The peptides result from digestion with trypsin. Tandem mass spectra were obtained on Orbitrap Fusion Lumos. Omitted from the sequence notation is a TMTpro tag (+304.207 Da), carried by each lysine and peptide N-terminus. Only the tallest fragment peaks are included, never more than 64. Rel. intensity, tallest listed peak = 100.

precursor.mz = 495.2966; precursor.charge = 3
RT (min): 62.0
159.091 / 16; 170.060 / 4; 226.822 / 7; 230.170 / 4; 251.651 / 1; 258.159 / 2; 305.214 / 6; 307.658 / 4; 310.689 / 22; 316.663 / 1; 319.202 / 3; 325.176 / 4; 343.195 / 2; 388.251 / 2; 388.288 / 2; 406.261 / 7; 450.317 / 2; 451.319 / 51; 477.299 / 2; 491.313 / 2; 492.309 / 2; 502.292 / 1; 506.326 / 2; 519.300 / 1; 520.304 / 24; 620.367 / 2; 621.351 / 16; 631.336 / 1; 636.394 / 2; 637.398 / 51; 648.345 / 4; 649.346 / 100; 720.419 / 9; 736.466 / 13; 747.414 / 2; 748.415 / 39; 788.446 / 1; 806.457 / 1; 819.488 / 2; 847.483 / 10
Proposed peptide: TNEVVWK (0.99)
Mods: only the fixed ones | Elemental formula: C56[13C]14H112N12[15N]4O18 | Precursor mass error: -0.8 ppm | Precursor neutral mass: 1482.868 Da | Order not shown by the fragments: none
Interpreted peaks: 159.091 = immonium W; 305.214 = cleaved tag; 310.689 = y2-17^2; 319.202 = y2^2; 406.261 = b1; 451.319 = y1; 492.309 = a2; 502.292 = b2-18; 520.304 = b2; 620.367 = y2-17; 621.351 = a3; 631.336 = b3-18; 637.398 = y2; 649.346 = b3; 720.419 = a4; 736.466 = y3; 748.415 = b4; 819.488 = a5; 847.483 = b5